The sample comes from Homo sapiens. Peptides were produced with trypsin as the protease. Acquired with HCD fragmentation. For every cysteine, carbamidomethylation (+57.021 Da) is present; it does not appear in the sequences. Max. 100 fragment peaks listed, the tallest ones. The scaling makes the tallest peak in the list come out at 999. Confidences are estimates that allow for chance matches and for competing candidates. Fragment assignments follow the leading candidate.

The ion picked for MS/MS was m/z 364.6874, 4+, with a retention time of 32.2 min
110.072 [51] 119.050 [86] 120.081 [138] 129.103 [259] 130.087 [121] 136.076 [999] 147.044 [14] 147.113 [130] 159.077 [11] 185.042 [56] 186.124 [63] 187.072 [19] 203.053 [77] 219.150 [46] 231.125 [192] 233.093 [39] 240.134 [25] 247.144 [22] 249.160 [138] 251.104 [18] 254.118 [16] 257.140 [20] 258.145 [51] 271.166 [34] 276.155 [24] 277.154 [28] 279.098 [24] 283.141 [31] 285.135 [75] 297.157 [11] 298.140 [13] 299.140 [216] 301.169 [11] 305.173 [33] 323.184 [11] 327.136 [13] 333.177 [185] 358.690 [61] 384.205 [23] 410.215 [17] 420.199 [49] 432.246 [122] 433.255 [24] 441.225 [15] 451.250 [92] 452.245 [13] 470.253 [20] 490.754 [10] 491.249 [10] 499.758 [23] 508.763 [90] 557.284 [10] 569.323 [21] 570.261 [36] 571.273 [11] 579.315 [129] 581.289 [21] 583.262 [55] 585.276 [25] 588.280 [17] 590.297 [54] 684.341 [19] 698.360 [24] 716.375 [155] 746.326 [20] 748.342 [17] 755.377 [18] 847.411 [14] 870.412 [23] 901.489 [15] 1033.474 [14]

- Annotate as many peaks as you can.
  {"147.113": "y1", "276.155": "y2", "333.177": "y3", "432.246": "y4", "579.315": "y5", "716.375": "y6", "358.690": "y6++", "901.489": "y8", "451.250": "y8++", "301.169": "y8+++", "508.763": "y9++", "590.297": "y10++", "277.154": "b2", "129.103": "y1-H2O", "130.087": "y1-NH3", "258.145": "y2-H2O", "698.360": "y6-H2O", "499.758": "y9-H2O++", "581.289": "y10-H2O++", "249.160": "a2", "159.077": "int GE-CO", "186.124": "int GK", "187.072": "int GE", "219.150": "int FV-CO", "247.144": "int FV", "251.104": "int YD-CO", "257.140": "int HF-CO", "279.098": "int YD", "285.135": "int HF", "299.140": "int YY-CO", "323.184": "int GKH", "327.136": "int YY", "384.205": "int HFV", "441.225": "int HFVG", "470.253": "int GKHF", "110.072": "imm(H)", "120.081": "imm(F)", "136.076": "imm(Y)"}

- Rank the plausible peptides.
  LYYDGKHFVGEK (very strong, 99%)

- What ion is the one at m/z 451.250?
  m/z 451.250 represents y8++, namely the last 8 residues (GKHFVGEK), charge 2+.

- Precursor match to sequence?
  The calculated m/z is 364.6871, so the error is +0.7 ppm.

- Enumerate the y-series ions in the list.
  y1, y2, y3, y4, y5, y6, y8, y9 and y10.

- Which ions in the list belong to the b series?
  b2.